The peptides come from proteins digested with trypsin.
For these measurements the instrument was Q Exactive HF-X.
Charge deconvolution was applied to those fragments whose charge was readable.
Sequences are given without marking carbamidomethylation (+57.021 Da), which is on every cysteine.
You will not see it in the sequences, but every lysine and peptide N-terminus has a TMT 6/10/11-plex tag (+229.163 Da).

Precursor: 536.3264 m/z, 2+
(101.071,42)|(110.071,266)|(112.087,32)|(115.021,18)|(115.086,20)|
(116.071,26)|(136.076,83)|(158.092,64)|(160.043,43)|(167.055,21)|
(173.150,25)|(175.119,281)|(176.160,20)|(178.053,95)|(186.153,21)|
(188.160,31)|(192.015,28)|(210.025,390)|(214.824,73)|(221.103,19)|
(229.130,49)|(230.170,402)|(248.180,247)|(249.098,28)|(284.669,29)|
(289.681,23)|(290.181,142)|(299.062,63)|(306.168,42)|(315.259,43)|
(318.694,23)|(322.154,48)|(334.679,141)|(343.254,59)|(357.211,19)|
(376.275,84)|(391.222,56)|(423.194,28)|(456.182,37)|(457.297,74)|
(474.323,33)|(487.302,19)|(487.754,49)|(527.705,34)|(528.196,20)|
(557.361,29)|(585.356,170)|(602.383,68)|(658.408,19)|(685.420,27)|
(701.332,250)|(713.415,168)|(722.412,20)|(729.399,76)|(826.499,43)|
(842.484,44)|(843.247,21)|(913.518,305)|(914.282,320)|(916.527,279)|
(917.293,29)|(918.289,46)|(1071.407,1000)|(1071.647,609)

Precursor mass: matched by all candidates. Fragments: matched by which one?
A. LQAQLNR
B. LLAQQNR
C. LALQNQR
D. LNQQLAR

The answer is D. Per candidate, the matched b and y ions number 3 for A, 3 for B, 3 for C and 8 for D.

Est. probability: 98%
Peak identities: 101.071 = immonium Q | 112.087 = immonium R-17 | 158.092 = y1-17 | 175.119 = y1 | 229.130 = y2-17 | 230.170 = intact tag | 315.259 = a1 | 343.254 = b1 | 457.297 = b2 | 487.302 = y4 | 557.361 = a3 | 585.356 = b3 | 685.420 = a4 | 713.415 = b4 | 729.399 = y6 | 826.499 = b5 | 1071.647 = parent